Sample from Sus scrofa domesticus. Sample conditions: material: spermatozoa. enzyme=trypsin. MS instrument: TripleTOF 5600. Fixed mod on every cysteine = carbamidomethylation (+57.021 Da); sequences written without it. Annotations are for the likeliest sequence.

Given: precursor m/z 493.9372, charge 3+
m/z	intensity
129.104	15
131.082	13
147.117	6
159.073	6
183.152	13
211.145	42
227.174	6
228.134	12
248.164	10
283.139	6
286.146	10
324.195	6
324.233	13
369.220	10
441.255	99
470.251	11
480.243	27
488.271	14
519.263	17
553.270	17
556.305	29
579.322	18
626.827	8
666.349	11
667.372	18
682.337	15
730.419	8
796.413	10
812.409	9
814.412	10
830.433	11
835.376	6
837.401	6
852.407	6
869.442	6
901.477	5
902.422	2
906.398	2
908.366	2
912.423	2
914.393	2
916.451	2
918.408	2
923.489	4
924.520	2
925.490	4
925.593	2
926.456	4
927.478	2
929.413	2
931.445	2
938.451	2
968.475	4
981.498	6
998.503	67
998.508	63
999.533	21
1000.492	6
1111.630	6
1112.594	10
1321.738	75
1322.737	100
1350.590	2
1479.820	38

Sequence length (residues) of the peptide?
Residues: 14.

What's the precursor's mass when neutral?
Take the m/z, subtract 1.00728, multiply what remains by 3, and you get 1478.790 Da.

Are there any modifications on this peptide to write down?
The answer is no.

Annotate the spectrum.
147.117 [y1+]; 248.164 [y2+]; 480.243 [y4+]; 579.322 [y5+]; 830.433 [y7+]; 998.508 [y9+]; 556.305 [y10++]; 1321.738 [y12+]; 441.255 [y12+++]; 369.220 [b4+]; 901.477 [b9+]; 129.104 [y1-H2O+]; 812.409 [y7-H2O+]; 981.498 [y9-NH3+]; 131.082 [a2+]; 228.134 [a3+]; 488.271 [prec-NH3+++]; 1479.820 [prec+]; 324.233 [int PLL]; 1322.737 [y12+ M+1]

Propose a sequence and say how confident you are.
* ASPLLPANHVTMTK	99%